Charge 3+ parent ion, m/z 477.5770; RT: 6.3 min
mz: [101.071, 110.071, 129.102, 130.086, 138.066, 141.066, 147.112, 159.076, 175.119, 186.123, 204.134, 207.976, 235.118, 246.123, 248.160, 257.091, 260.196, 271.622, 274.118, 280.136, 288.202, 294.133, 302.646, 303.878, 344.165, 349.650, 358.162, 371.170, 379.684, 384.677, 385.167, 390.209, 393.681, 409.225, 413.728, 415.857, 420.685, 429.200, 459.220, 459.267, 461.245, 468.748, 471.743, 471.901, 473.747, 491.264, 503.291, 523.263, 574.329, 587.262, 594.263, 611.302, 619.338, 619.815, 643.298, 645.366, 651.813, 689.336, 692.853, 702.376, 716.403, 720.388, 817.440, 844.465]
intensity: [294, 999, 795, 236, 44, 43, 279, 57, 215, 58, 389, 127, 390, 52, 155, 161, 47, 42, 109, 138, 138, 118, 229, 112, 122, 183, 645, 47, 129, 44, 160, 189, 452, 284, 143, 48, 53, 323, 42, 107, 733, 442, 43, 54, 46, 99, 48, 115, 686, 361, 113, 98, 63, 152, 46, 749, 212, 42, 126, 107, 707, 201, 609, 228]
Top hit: KSM(+15.99)SHQAAIASQR
ID confidence: 99%
Modified residues: oxidation on M3
Formula: C57H99N21O20S
Monoisotopic mass: 1429.7096 Da
Cleavages seen: 9 of 12
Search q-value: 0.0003
Neutral mass: 1429.709 Da
Ion assignments: 110.071 immonium H, 645.366 y6, 461.245 y4, 716.403 y7, 574.329 y5, 358.162 b6^2+, 393.681 b7^2+, 587.262 b5, 429.200 b8^2+, 101.071 immonium Q, 844.465 y8, 175.119 y1, 651.813 y12^2+, 390.209 y3, 349.650 b6-NH3^2+, 385.167 b7-NH3^2+, 619.815 y12-CH4SO^2+, 413.728 y8-H2O^2+, 294.133 b5^2+, 523.263 b5-CH4SO, 491.264 y9^2+, 159.076 int(AS), 471.901 precursor-NH3^3+, 420.685 b8-NH3^2+, 643.298 y12-NH3^2+, 384.677 b7-H2O^2+, 141.066 int(AS-H2O)

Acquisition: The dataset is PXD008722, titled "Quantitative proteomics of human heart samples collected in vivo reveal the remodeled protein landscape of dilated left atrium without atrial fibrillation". Taxon: Homo sapiens. Sample details: material: right atrium biopsy; clinical group: mitral valve regurgitation; fraction: 1. Protein cleavage by trypsin. MS2 spectra: HCD, acquired on Q Exactive.